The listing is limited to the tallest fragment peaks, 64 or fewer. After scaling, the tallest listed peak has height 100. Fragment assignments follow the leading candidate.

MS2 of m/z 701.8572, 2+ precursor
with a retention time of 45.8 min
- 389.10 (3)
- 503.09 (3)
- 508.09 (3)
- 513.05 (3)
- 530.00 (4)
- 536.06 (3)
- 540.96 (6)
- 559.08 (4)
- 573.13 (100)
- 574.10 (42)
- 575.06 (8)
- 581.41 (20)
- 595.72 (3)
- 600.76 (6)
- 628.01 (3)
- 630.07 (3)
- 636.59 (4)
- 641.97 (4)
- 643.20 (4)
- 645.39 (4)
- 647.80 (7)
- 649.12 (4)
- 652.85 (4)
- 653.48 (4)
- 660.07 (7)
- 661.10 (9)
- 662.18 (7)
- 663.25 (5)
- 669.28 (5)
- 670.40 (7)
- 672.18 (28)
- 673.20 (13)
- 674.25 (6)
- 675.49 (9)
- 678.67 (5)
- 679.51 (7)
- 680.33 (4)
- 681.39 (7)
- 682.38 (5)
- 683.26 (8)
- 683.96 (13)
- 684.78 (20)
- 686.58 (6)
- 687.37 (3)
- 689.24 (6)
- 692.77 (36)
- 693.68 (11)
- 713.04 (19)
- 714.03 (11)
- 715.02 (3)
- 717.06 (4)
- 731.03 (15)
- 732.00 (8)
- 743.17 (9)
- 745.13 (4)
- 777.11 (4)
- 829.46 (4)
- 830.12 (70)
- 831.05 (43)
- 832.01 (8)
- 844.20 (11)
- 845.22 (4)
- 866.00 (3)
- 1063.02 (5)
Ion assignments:
- 389.10: y(3) +LEK
- 573.13: y(5) +PS
- 672.18: y(6) +V
- 743.17: y(7) +A
- 844.20: y(8) +T
- 559.08: b(6)
- 660.07: b(7) +T
- 731.03: b(8) +A
- 830.12: b(9) +V
- 540.96: b(6)-H2O
- 641.97: b(7)-H2O
- 713.04: b(8)-H2O
- 692.77: precursor-H2O²⁺
- 574.10: y(5)+i
- 673.20: y(6)+i
- 714.03: b(8)-H2O+i
- 732.00: b(8)+i
- 831.05: b(9)+i
- 845.22: y(8)+i
Peptide matches:
* [+42.0106]-AAASSETAVPSLEK [99%]
Modified residues: acetylation on the N-terminus
Elemental formula: C59H99N15O24
Calculated monoisotopic mass: 1401.6987 Da
Error: +0.8 ppm
Bonds covered: 5 of 13
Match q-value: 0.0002
Observed mass: 1401.700 Da

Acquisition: The enzyme used for digestion was trypsin. Ion dissociation was performed by CID. Fragments were measured at unit resolution, so match them within 0.5 m/z.